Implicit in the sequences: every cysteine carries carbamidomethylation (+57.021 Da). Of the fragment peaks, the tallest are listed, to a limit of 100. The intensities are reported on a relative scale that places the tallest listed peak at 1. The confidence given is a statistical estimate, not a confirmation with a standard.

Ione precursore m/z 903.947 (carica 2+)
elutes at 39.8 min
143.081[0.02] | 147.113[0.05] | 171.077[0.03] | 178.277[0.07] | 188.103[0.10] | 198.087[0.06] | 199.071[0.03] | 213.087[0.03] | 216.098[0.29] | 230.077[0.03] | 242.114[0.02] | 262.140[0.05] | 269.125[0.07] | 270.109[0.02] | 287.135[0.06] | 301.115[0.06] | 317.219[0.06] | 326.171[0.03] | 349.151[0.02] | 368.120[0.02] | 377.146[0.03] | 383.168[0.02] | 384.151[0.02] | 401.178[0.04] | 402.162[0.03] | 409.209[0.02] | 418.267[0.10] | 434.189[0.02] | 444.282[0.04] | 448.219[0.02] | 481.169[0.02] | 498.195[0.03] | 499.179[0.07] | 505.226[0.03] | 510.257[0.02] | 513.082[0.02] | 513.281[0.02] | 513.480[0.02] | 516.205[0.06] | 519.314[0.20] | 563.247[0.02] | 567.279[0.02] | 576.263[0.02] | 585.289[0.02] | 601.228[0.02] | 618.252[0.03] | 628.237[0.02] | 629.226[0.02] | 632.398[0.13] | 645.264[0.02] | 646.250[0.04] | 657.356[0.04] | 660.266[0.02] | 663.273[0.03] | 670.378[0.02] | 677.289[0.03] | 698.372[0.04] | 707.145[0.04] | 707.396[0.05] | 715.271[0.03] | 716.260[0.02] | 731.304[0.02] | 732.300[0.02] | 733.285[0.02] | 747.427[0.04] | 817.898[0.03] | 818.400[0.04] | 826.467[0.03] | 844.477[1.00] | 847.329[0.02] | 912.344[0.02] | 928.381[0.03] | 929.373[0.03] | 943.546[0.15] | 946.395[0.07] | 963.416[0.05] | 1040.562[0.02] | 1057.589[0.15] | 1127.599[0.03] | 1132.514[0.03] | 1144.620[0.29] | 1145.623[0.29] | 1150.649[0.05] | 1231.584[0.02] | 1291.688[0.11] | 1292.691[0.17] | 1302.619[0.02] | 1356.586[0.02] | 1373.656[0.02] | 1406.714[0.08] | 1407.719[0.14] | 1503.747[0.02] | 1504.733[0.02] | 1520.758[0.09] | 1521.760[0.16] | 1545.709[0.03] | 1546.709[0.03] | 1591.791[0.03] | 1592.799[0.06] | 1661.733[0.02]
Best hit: NTANDFSNVPDITTGLK
Probability correct: 99%
Modifications: none
Explained intensity: 77%
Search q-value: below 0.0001
Protein match: Rho guanine nucleotide exchange factor TIAM2 (TIAM2, Q8IVF5)
Location: 1018-1034
Taxon: Homo sapiens
Residues whose order the peaks leave open: N1-T2, G15-L16
Explained peaks:
* 147.113 = y1 +K
* 317.219 = y3 +GL
* 418.267 = y4 +T
* 519.314 = y5 +T
* 632.398 = y6 +I
* 747.427 = y7 +D
* 844.477 = y8 +P
* 943.546 = y9 +V
* 1057.589 = y10 +N
* 1144.620 = y11 +S
* 1291.688 = y12 +F
* 1406.714 = y13 +D
* 1520.758 = y14 +N
* 1591.791 = y15 +A
* 216.098 = b2 +NT
* 287.135 = b3 +A
* 401.178 = b4 +N
* 516.205 = b5 +D
* 663.273 = b6 +F
* 963.416 = b9 +SNV
* 826.467 = y8-H2O
* 1040.562 = y10-NH3
* 1127.599 = y11-NH3
* 198.087 = b2-H2O
* 199.071 = b2-NH3
* 269.125 = b3-H2O
* 270.109 = b3-NH3
* 383.168 = b4-H2O
* 384.151 = b4-NH3
* 498.195 = b5-H2O
* 499.179 = b5-NH3
* 645.264 = b6-H2O
* 646.250 = b6-NH3
* 732.300 = b7-H2O
* 733.285 = b7-NH3
* 847.329 = b8-NH3
* 946.395 = b9-NH3
* 188.103 = a2
* 213.087 = internal PD
* 230.077 = internal ND
* 301.115 = internal AND
* 326.171 = internal PDI
* 349.151 = internal FSN
* 377.146 = internal NDF
* 402.162 = internal TAND
* 448.219 = internal FSNV
* 585.289 = internal PDITTG
* 1145.623 = y11 isotope
* 1292.691 = y12 isotope
* 1407.719 = y13 isotope
* 1521.760 = y14 isotope

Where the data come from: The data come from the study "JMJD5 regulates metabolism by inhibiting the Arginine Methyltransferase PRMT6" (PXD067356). Species in the dataset: Homo sapiens and Mus musculus. Sample details: genotype: JMJD5 wild type. The digestion used trypsin. The measurements used Orbitrap Fusion Lumos as the mass spectrometer and HCD for fragmentation.